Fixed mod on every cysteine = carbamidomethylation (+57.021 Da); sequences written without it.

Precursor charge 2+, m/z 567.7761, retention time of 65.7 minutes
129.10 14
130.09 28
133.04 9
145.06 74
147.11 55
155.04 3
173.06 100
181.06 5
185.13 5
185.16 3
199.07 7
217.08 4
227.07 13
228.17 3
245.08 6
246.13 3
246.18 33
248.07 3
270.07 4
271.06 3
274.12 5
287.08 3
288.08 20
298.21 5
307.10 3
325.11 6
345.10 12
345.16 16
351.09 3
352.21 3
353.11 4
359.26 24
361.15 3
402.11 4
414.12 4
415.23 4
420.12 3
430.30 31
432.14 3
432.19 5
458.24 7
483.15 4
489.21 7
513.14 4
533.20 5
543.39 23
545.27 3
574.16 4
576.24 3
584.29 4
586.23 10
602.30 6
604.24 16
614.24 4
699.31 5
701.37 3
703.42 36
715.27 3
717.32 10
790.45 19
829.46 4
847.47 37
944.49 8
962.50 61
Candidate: (carb)-EDGSCLALVK
ID confidence: 90%
Modifications: carbamylation on the N-terminus
Monoisotopic mass: 1133.5387 Da
Mass error: -0.9 ppm
Backbone bonds with an ion: 9 of 9
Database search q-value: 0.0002
Order not shown by the fragments: none
Assignments: 129.10 y1-H2O | 130.09 y1-NH3 | 133.04 immonium C(cam) | 145.06 a1 | 147.11 y1 | 173.06 b1 | 185.13 int(LA) | 228.17 y2-H2O | 246.13 int(CL-CO) | 246.18 y2 | 248.07 int(SC) | 270.07 b2-H2O | 274.12 int(CL) | 288.08 b2 | 298.21 int(LAL) | 345.10 b3 | 345.16 int(CLA) | 352.21 y6++ | 359.26 y3 | 361.15 int(SCL) | 414.12 b4-H2O | 415.23 y8-H2O++ | 420.12 int(DGSC) | 430.30 y4 | 432.14 b4 | 432.19 int(SCLA) | 458.24 int(CLAL) | 543.39 y5 | 574.16 b5-H2O | 703.42 y6 | 790.45 y7 | 829.46 y8-H2O | 847.47 y8 | 944.49 y9-H2O | 962.50 y9

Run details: Digestion protease: trypsin. Run on Orbitrap Exploris 480, fragmented with HCD.